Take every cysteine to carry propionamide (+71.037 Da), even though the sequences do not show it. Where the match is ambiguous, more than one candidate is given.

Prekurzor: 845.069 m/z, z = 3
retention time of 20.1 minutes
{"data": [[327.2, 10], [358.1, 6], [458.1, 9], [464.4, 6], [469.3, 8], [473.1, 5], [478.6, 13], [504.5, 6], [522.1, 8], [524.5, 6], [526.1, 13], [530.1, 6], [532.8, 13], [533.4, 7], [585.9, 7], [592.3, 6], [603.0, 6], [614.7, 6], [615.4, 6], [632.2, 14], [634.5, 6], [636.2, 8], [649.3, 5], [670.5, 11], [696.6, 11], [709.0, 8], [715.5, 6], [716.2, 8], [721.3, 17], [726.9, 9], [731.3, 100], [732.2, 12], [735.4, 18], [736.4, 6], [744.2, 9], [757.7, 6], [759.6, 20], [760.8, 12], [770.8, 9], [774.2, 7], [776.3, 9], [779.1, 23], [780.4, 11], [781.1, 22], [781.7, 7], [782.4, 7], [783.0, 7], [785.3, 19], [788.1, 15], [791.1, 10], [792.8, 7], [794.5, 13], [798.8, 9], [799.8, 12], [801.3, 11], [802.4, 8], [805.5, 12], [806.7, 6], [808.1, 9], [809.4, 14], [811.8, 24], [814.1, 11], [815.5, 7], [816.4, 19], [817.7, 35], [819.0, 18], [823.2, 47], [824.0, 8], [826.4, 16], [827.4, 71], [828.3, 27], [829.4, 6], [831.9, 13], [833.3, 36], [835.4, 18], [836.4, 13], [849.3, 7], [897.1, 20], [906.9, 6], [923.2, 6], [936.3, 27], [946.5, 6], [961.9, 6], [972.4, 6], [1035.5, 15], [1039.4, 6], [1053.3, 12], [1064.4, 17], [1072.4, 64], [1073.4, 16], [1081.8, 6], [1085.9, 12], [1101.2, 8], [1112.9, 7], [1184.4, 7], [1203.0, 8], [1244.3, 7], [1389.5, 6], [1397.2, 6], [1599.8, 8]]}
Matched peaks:
- y(5), 592.3
- y(6) +E, 721.3
- y(7) +Q, 849.3
- y(8) +S, 936.3
- y(9) +Q, 1064.4
- y(9)^2+, 532.8
- y(11)^2+ +QA, 632.2
- y(13)^2+ +PT, 731.3
- y(14)^2+ +V, 781.1
- y(17)^2+ +HPQ, 961.9
- y(22)^3+, 808.1
- b(10), 1072.4
- b(14)^2+, 735.4
- b(15)^2+ +Q, 799.8
- b(17)^2+ +SQ, 906.9
- b(19)^2+ +EQ, 1035.5
- b(20)^2+ +T, 1085.9
- b(5)-H2O, 522.1
- b(8)-H2O, 827.4
- b(8)-H2O 13C, 828.3
- b(10) 13C, 1073.4
Assignment: [-17.0265]-QAQTQAHPQVPTQAQSQEQTSEK (99%)
Modified residues: cyclisation to pyroglutamate on the N-terminus
Molecular formula: C104H165N33O41
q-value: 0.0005
Protein: CDKN1A interacting zinc finger protein 1 (Ciz1, Q8VEH2)
Residues the ladder does not order: A2-A6, H7-Q9, P11-T12, Q13-A14, S21-K23

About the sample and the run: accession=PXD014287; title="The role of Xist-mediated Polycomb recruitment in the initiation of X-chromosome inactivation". Sample from Mus musculus. Recorded for this sample: strain: male embryonic stem cells, Xist-TetOP; material: differentiating embryonic stem cells; treatment: doxycycline (Xist induction); dose: 1.5 µg/ml; time: day 3 of differentiation; medium: LIF withdrawal differentiation medium (DMEM, 10% FBS); extract: Xist ChIRP pull-down, SDS-PAGE separated. Peptides were produced with trypsin as the protease. Spectrometer: LTQ Orbitrap Velos. Low-resolution MS/MS; allow 0.5 m/z on fragment masses.